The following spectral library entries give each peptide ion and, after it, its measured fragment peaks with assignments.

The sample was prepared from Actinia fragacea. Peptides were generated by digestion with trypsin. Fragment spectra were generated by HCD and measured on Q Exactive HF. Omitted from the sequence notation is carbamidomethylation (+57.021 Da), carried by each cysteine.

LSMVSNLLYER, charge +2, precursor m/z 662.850
```
102.055=12 imm. E
104.053=52 imm. M
110.071=12
116.070=10
120.080=35
129.102=32
130.086=11
136.075=23 imm. Y
147.112=22
169.133=11
173.128=17 a2
175.118=31 y1
183.148=13
199.107=19
201.122=26 b2
203.120=15
211.144=16
217.137=14
219.078=11
227.102=23
229.153=49
230.923=9
236.111=10
251.101=17
283.139=9
303.775=11
303.792=14
314.152=31 b3-H2O
322.139=55
332.162=10 b3
374.169=14
376.115=12
407.227=9
432.185=9
432.221=10
460.248=10
467.222=14 y3
468.747=8
479.260=20
503.289=12
580.306=22 y4
582.349=9
605.778=12
606.282=14
633.388=11
638.300=17
682.484=19
693.385=13 y5
695.226=9
702.047=9
766.354=13
808.431=10
835.383=14
837.396=29
894.463=100 y7
934.453=11
984.461=36
993.533=40 y8
1113.502=25
1124.579=16 y9
1211.595=20 y10
1265.774=18
```
Reliability: confident

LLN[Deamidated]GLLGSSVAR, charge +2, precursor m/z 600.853
```
102.055=8
108.278=4
110.072=13
120.081=14
129.103=8
130.087=8
143.118=4
147.113=12
157.097=7
167.082=3
169.097=3
175.119=12 y1
185.093=10
185.165=18
186.124=4
186.149=7
199.181=75 a2
209.140=14
213.160=7
214.119=16
215.139=4
227.176=17 b2
237.135=11
244.166=3
245.077=3
249.124=4
258.146=6 internal LGS
260.198=5
277.119=5
280.166=4
286.140=19 internal LN[Deamidated]G
313.187=3
341.218=4 internal GLLG
353.218=4
371.230=7 a4
381.213=6 b4-H2O
399.224=12 b4
419.244=5
432.258=3 y4
484.314=6
494.291=17
519.289=5 y5
537.316=8
538.318=12
544.310=8 y11++
548.287=10
576.310=56 y6
663.314=18
689.394=43 y7
715.448=4
756.379=5
762.378=5
802.479=10 y8
803.486=11
809.468=4
820.905=5
859.500=20 y9
890.520=13
923.550=3
957.502=7 y10-NH3
974.527=100 y10
987.571=12
988.569=13
1087.614=5 y11
```
Reliability: confident

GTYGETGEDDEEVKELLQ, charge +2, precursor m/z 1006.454
```
101.072=11 imm. Q
102.055=8 imm. E
120.081=9
129.103=34
130.050=33 y1-NH3
136.076=100 imm. Y
140.047=10
147.077=83 y1
159.077=10 b2
169.134=8
171.149=8
175.119=7
187.072=8 internal GE
197.129=13
199.144=10
201.124=11
214.155=10
221.093=13 internal YG
240.098=8
242.150=14 y2-H2O
243.134=15 y2-NH3
258.109=8
260.161=53 y2
276.135=7
278.114=9
286.176=9
288.120=10 internal GET
304.130=24 b3-H2O
322.140=7 b3
327.130=7
345.140=8 internal GETG
350.134=16 internal YGE
371.193=7
371.229=10 internal KEL
379.162=12 b4
451.182=9 internal TYGE
462.199=12
473.188=7 internal DEEV
480.209=11 a5
484.314=23 internal KELL
490.194=17 b5-H2O
508.204=7 b5
573.231=9
591.241=15 b6-H2O
611.264=8
626.313=9
630.382=44 y5
644.325=41
729.451=8 y6
858.491=7 y7
875.323=7
957.436=8
987.529=9 y8
1031.413=9
1071.514=8
1102.557=8 y9
1144.495=8
1217.591=15 y10
1245.544=9
1257.584=9
1403.650=20 y12
1504.702=18 y13
1691.747=7
1752.735=8 b16
```
Reliability: confident

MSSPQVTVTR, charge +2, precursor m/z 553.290
```
101.072=27 imm. Q
102.056=29
104.053=72 imm. M
110.072=48
115.087=44
120.081=36
127.087=13
129.103=88
130.087=25
133.043=11
136.076=50
143.082=32
143.118=14
146.064=15
147.077=12
147.113=42
155.093=11
157.061=10
157.097=14 internal SP-CO
159.077=12
159.092=15
173.092=12
173.129=17 internal VT-CO
175.119=56 y1
185.093=15 internal SP
189.070=17
189.087=11
191.085=22 a2
198.124=11 internal PQ-CO
201.070=19 b2-H2O
201.124=25 internal VT
215.140=10
216.098=15
217.082=15
217.137=10
219.080=16 b2
226.119=45 internal PQ
244.129=21
266.125=11
269.129=20
288.102=32 b3-H2O
295.141=18
325.187=13 internal PQV
392.221=18 y7-NH3++
400.735=100 y7++
402.690=11
435.247=24 y8-H2O++
444.252=11 y8++
476.284=60 y4
531.271=11
544.282=11 precursor-H2O++
575.351=75 y5
603.321=16
703.410=45 y6
732.364=23
800.463=93 y7
804.375=22
813.349=14
861.405=16
887.495=39 y8
891.461=14
962.497=27
974.527=48 y9
976.473=14
```
Reliability: confident

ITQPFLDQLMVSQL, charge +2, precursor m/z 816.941
```
101.072=48 imm. Q
104.053=43 imm. M
105.066=22
120.081=15 imm. F
129.103=8
132.103=8 y1
136.076=12
157.097=15
181.062=9
183.150=7
187.108=13
187.145=7 a2
197.129=30 b2-H2O
199.072=9
205.120=9
214.119=13
215.139=13 b2
216.098=100
230.115=7
231.117=8
240.135=35
242.150=51 y2-H2O
243.134=41 y2-NH3
244.094=11
245.129=15
258.146=14
260.161=29 y2
283.131=9
312.156=11
316.187=13
325.188=28 b3-H2O
329.184=8 y3-H2O
330.166=41 y3-NH3
339.204=10
343.199=8 b3
344.183=7
347.193=37 y3
357.177=22 internal LDQ
358.213=19 internal PFL
361.188=18
362.172=12
373.189=6 internal QPF
446.262=8 y4
472.252=7
473.239=34 internal PFLD
488.218=15 internal DQLM
490.268=7
584.273=7
587.321=7 b5
601.299=29 internal PFLDQ
621.359=17
686.388=8
696.371=6
700.401=9 b6
714.383=31 internal PFLDQL
825.415=8
845.424=19
925.477=13 b8-H2O
943.489=36 b8
1038.559=13 b9-H2O
1056.573=33 b9
1169.598=6 b10-H2O
1187.612=15 b10
1275.685=16
```
Reliability: confident